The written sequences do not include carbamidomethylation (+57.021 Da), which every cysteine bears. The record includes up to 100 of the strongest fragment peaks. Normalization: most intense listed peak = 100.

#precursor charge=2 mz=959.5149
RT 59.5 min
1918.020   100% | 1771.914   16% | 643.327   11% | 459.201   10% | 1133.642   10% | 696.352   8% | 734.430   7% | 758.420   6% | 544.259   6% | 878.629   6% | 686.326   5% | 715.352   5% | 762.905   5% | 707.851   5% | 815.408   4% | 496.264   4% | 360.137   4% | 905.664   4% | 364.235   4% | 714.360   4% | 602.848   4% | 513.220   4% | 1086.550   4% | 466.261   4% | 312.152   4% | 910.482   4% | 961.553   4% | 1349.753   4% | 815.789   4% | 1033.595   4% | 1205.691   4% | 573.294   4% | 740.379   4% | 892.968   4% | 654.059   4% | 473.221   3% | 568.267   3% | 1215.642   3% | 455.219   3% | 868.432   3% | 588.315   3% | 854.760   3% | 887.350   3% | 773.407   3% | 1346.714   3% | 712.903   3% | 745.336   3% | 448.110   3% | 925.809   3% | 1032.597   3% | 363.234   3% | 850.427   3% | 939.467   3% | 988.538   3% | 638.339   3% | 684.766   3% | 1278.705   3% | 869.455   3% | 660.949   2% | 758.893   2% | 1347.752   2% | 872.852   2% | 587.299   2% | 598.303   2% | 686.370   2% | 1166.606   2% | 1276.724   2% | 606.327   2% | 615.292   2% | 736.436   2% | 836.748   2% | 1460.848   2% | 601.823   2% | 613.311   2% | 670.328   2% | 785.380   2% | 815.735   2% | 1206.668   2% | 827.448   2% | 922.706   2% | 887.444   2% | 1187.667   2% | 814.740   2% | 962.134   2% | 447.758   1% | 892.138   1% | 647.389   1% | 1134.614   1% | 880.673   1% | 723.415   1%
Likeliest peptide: VTEELAAATAQVSHLHLK
Confidence in the match: 99%
Chemical formula: C84H140N24O27
Calculated mass: 1917.0320 Da
Error: -8.7 ppm
Matched intensity: 50%
Bond coverage: 9 of 17
Protein match: peptidylprolyl isomerase (FKBP15, A0AAA9TG77)
Protein's organism: Bos taurus
Measured neutral mass: 1917.015 Da
Residues the ladder does not order: V1-E4, L5-A6, Q11-V12, H14-L17
Fragment annotation: 312.152 b3-H2O; 360.137 internal-TEE; 364.235 internal-LHL; 459.201 b4; 473.221 internal-TEEL; 602.848 y11 2+; 643.327 b6; 647.389 y5; 686.370 a7; 696.352 b7-H2O; 714.360 b7; 734.430 y6; 868.432 b9-H2O; 939.467 b10-H2O; 961.553 y8; 1032.597 y9; 1133.642 y10; 1166.606 b12-H2O; 1187.667 y11-NH3; 1771.914 b17; 1918.020 parent

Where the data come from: Sample from Bos taurus. Enzymatic digestion was performed using trypsin. MS instrument: timsTOF.